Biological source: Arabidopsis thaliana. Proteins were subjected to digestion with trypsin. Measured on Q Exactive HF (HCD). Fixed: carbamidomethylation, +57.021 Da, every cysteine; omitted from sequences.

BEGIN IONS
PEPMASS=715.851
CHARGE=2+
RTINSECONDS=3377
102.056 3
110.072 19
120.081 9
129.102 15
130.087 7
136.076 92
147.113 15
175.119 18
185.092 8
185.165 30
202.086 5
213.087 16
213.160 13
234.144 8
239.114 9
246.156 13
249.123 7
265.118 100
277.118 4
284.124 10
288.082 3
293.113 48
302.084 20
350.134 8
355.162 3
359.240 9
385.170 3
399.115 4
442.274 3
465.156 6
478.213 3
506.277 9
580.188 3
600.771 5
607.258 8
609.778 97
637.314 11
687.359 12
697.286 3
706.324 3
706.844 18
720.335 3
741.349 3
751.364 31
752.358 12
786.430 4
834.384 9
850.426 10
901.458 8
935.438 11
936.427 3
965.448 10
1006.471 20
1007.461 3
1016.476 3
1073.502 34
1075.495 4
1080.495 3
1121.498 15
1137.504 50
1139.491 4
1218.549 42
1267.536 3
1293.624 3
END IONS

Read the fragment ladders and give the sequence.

With m/z 715.851 and charge 2+, the precursor has a neutral mass of 1429.687 Da.

Beginning at water plus a proton (19.018), read the y ions from the C-terminus:
y1 147.113: +128.095 = K
y2 234.144: +87.031 = S
y4 478.213: +244.069 = a gap that could be D + E, or M(+15.99) + P
y5 607.258: +129.045 = E
y6 720.335: +113.077 = L/I
y7 834.384: +114.049 = N
y8 935.438: +101.054 = T
y9 1006.471: +71.033 = A
y10 1121.498: +115.027 = D
y11 1218.549: +97.051 = P
From the last y ion to the whole peptide (MH+): 212.15 = a gap that could be L/I + V

Together the steps give [212.15 Da]PDATNLE[244.069 Da]SK, with each open stretch written as its mass. I and L are not distinguished.

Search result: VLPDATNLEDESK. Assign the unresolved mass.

212.15: VL, 212.152 by calculation
244.069: DE, 244.070 by calculation
Calculated mass 1429.694 Da; observed 1429.687 Da.

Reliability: 99%
Assigned peaks: 147.113 -> y(1); 234.144 -> y(2); 478.213 -> y(4); 607.258 -> y(5); 720.335 -> y(6); 834.384 -> y(7); 935.438 -> y(8); 1006.471 -> y(9); 1121.498 -> y(10); 1218.549 -> y(11); 609.778 -> y(11)^2+; 213.160 -> b(2); 129.102 -> y(1)-H2O; 130.087 -> y(1)-NH3; 600.771 -> y(11)-H2O^2+; 185.165 -> a(2); 706.844 -> precursor-H2O^2+; 284.124 -> int(PDA); 385.170 -> int(PDAT); 102.056 -> immonium E
Probable second peptide in the scan: YEGDDVNMM[+15.9949]LAR (2+), giving 175.119 -> y(1); 246.156 -> y(2); 293.113 -> b(2); 350.134 -> b(3); 359.240 -> y(3); 506.277 -> y(4); 580.188 -> b(5); 637.314 -> y(5); 751.364 -> y(6); 850.426 -> y(7); 965.448 -> y(8); 1137.504 -> y(10)